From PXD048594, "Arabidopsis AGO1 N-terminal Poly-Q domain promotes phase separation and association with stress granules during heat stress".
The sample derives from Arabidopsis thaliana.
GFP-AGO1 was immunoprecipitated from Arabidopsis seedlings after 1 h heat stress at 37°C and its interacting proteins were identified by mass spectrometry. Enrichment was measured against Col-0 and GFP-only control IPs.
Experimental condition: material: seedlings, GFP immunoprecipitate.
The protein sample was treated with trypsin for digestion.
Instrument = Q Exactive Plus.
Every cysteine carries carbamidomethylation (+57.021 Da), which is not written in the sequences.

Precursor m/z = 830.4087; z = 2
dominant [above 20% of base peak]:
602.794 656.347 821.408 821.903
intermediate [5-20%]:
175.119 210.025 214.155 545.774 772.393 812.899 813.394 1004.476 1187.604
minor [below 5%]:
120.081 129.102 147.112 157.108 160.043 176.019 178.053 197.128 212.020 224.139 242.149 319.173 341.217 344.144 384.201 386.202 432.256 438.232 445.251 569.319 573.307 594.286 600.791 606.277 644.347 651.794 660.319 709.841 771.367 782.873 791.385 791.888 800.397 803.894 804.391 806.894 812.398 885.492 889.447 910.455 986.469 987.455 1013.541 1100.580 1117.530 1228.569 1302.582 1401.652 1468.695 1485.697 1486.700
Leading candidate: QLVDNYRDSHLGSR (prob. 90%)
Calculated monoisotopic mass: 1658.8125 Da; Mass error: -5.8 ppm; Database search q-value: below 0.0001; Precursor neutral mass: 1658.803 Da
Labelled peaks:
| m/z | ion |
|---|---|
| 175.119 | y1 +R |
| 319.173 | y3 +GS |
| 432.256 | y4 +L |
| 569.319 | y5 +H |
| 656.347 | y6 +S |
| 771.367 | y7 +D |
| 545.774 | y9²⁺ +YR |
| 602.794 | y10²⁺ +N |
| 709.841 | y12²⁺ +VD |
| 242.149 | b2 +QL |
| 341.217 | b3 +V |
| 889.447 | b7 |
| 1004.476 | b8 +D |
| 1228.569 | b10 +SH |
| 1485.697 | b13 +LGS |
| 157.108 | y1-H2O |
| 910.455 | y8-NH3 |
| 594.286 | y10-NH3²⁺ |
| 1302.582 | y11-NH3 |
| 651.794 | y11-NH3²⁺ |
| 1401.652 | y12-NH3 |
| 224.139 | b2-H2O |
| 438.232 | b4-H2O |
| 986.469 | b8-H2O |
| 987.455 | b8-NH3 |
| 606.277 | b10-NH3²⁺ |
| 1468.695 | b13-NH3 |
| 214.155 | a2 |
| 821.408 | precursor-H2O²⁺ |
| 821.903 | precursor-NH3²⁺ |
| 1486.700 | b13 iso1 |